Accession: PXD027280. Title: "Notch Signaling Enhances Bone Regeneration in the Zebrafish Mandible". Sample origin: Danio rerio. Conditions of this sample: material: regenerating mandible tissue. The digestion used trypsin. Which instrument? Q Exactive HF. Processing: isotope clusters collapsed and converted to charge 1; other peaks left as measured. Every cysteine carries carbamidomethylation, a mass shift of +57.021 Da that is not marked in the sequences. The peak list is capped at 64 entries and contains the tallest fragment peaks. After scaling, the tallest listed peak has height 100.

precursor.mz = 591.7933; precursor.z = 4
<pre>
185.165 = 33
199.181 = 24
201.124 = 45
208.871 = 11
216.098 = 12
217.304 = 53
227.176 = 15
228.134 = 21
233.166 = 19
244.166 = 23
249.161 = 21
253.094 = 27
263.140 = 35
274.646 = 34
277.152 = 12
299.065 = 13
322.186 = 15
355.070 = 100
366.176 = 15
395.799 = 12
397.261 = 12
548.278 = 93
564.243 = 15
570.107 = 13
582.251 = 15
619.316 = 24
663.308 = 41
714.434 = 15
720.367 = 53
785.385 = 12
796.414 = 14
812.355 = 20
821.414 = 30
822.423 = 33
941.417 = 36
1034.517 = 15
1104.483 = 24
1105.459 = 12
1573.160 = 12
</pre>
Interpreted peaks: 199.181: internal LI-28; 201.124: internal TV; 227.176: internal LI; 228.134: internal IN; 249.161: internal YL-28; 253.094: b2; 274.646: y4^2; 277.152: internal YL; 322.186: y2; 366.176: b3; 548.278: y4; 564.243: b5-18; 582.251: b5; 619.316: y5; 663.308: b6-18; 720.367: y6; 812.355: b7; 821.414: y7; 941.417: b8; 1034.517: y9; 1104.483: b9
Plausible peptides:
- DHIDTVMEYLINVTTAPEFR 99%
Calculated monoisotopic mass: 2363.1467 Da; Precursor mass error: -1.1 ppm; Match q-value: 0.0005; Protein: Cytochrome b-c1 complex subunit 2, mitochondrial (uqcrc2b, Q6IQ59); Precursor neutral mass: 2363.144 Da; Order not shown by the fragments: D1-H2, D4-T5, V6-M7, N12-V13, P17-E18, F19-R20